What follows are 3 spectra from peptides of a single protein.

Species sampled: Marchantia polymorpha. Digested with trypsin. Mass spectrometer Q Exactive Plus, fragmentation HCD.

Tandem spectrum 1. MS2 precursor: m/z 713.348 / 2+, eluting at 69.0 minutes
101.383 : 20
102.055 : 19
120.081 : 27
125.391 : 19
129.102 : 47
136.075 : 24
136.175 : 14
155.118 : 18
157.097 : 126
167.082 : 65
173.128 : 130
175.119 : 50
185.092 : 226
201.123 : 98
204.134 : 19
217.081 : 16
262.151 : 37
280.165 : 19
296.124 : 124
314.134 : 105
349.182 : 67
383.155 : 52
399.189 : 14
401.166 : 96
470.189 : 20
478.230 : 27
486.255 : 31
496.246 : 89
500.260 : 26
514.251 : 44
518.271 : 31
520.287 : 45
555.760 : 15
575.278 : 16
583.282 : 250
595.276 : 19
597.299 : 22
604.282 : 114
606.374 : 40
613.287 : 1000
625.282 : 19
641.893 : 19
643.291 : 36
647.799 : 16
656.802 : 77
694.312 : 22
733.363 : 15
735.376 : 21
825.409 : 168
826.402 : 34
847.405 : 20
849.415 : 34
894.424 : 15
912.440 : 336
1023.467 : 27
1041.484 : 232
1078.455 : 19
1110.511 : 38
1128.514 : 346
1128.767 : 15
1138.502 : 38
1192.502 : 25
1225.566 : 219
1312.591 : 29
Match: LSPSESLESFSSR
ID confidence: 0.99
Alternative assignments: none in contention
Peak assignments:
  175.119 y1
  262.151 y2
  349.182 y3
  496.246 y4
  583.282 y5
  825.409 y7
  912.440 y8
  1041.484 y9
  1128.514 y10
  1225.566 y11
  613.287 y11^2
  1312.591 y12
  656.802 y12^2
  201.123 b2
  514.251 b5
  694.312 y6-H2O
  894.424 y8-H2O
  1023.467 y9-H2O
  1110.511 y10-H2O
  555.760 y10-H2O^2
  604.282 y11-H2O^2
  647.799 y12-H2O^2
  280.165 b3-H2O
  173.128 a2
  486.255 a5
  157.097 internal SP-CO
  167.082 internal SP-H2O
  185.092 internal SP
  217.081 internal SE
  296.124 internal PSE-H2O
  314.134 internal PSE
  401.166 internal SPSE
  643.291 internal PSESLE
  102.055 immonium E
  120.081 immonium F

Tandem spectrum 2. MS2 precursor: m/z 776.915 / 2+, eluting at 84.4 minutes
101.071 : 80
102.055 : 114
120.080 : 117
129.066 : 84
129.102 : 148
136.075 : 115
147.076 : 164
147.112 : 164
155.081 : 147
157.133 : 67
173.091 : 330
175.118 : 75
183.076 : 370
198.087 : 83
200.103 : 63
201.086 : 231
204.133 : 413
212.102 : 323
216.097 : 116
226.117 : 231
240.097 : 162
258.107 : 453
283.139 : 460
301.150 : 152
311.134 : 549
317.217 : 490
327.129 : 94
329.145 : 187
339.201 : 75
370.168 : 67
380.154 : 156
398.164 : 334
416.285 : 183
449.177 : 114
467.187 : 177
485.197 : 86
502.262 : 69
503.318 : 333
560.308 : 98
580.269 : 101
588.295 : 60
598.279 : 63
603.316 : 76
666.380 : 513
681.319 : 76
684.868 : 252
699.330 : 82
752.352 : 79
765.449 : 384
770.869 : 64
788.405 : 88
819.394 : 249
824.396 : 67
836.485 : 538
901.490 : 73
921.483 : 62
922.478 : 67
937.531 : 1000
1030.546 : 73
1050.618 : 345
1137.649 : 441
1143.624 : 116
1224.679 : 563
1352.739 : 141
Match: EAGASSLTAVYSVLGK
ID confidence: 0.99
Alternative assignments: none in contention
Peak assignments:
  147.112 y1
  204.133 y2
  317.217 y3
  416.285 y4
  503.318 y5
  666.380 y6
  765.449 y7
  836.485 y8
  937.531 y9
  1050.618 y10
  1137.649 y11
  1224.679 y12
  1352.739 y14
  201.086 b2
  258.107 b3
  329.145 b4
  129.102 y1-H2O
  183.076 b2-H2O
  240.097 b3-H2O
  311.134 b4-H2O
  398.164 b5-H2O
  485.197 b6-H2O
  598.279 b7-H2O
  699.330 b8-H2O
  102.055 a1
  173.091 a2
  301.150 a4
  101.071 internal AG-CO
  129.066 internal AG
  198.087 internal GAS-H2O
  200.103 internal AGA
  216.097 internal GAS
  136.075 immonium Y

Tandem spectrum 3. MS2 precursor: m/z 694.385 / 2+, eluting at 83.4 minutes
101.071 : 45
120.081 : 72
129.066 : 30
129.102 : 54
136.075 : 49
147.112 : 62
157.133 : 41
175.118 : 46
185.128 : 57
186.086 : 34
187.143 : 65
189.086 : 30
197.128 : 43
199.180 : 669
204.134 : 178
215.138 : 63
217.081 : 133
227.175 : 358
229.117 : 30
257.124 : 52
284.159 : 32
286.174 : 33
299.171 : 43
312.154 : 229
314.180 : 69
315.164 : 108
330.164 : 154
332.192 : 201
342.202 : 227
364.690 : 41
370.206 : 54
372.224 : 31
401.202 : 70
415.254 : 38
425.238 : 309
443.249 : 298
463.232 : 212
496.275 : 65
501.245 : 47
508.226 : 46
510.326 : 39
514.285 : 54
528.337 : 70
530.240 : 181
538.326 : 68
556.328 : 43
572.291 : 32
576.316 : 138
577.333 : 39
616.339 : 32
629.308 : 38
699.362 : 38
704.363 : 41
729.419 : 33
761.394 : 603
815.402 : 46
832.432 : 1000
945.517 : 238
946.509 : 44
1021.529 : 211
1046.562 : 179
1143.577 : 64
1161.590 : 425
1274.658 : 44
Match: LLDTIAGQLMQGK
ID confidence: 0.99
Alternative assignments: none in contention
Peak assignments:
  147.112 y1
  204.134 y2
  332.192 y3
  463.232 y4
  576.316 y5
  761.394 y7
  832.432 y8
  945.517 y9
  1046.562 y10
  1161.590 y11
  227.175 b2
  342.202 b3
  443.249 b4
  556.328 b5
  129.102 y1-H2O
  314.180 y3-H2O
  315.164 y3-NH3
  815.402 y8-NH3
  1143.577 y11-H2O
  572.291 y11-H2O^2
  425.238 b4-H2O
  538.326 b5-H2O
  199.180 a2
  415.254 a4
  528.337 a5
  129.066 internal AG
  157.133 internal IA-CO
  185.128 internal IA
  186.086 internal GQ
  187.143 internal TI-CO
  189.086 internal DT-CO
  197.128 internal TI-H2O
  215.138 internal TI
  217.081 internal DT
  229.117 internal LD
  257.124 internal AGQ
  286.174 internal TIA
  299.171 internal GQL
  312.154 internal LDT-H2O
  330.164 internal LDT
  370.206 internal IAGQ
  401.202 internal DTIA
  501.245 internal QLMQ
  101.071 immonium Q

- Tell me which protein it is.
  indole-3-glycerol-phosphate synthase (AXG93_4625s1110, A0A176VV28).

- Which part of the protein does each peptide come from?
  LLDTIAGQLMQGK (93-105), LSPSESLESFSSR (115-127), EAGASSLTAVYSVLGK (183-198).

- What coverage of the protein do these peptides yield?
  42 out of 324 residues (13%).